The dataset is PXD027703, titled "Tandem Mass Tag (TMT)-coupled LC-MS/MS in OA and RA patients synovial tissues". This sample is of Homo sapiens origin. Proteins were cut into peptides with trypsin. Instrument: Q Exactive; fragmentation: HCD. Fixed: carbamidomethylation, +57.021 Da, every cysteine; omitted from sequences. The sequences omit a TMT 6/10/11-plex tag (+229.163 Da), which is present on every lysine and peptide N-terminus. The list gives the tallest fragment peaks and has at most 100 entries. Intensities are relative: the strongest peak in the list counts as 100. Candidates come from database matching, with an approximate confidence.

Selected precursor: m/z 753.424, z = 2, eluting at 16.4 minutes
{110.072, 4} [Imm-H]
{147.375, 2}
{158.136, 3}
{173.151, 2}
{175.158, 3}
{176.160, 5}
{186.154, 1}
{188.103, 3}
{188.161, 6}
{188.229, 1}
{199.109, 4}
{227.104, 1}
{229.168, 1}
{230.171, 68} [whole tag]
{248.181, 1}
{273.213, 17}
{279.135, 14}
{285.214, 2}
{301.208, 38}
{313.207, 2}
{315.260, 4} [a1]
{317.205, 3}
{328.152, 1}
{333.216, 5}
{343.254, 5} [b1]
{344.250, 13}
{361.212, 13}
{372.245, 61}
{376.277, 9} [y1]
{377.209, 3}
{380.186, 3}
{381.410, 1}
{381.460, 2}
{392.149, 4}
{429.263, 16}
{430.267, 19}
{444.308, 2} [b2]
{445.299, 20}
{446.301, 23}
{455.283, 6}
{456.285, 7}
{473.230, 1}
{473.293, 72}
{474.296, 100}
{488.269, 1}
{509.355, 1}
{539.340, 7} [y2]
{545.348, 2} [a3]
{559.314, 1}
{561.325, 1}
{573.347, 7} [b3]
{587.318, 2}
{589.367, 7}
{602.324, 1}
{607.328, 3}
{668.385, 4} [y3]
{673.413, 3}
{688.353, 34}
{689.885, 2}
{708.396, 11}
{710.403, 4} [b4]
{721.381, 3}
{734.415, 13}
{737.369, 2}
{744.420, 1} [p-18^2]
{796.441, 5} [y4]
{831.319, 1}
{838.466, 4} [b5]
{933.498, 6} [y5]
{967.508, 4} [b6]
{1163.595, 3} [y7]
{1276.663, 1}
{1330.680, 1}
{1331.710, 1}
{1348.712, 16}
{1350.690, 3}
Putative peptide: LTEHQEYK
Conf.: 0.90
Next best: none close
Mods: only the fixed ones
Chemical formula: C62[13C]8H110N14[15N]2O20
Monoisotopic mass: 1504.8291 Da
Bonds covered: 7 of 7
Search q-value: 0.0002
From protein: Titin (TTN, Q8WZ42)
Organism: Homo sapiens
Measured neutral mass: 1504.833 Da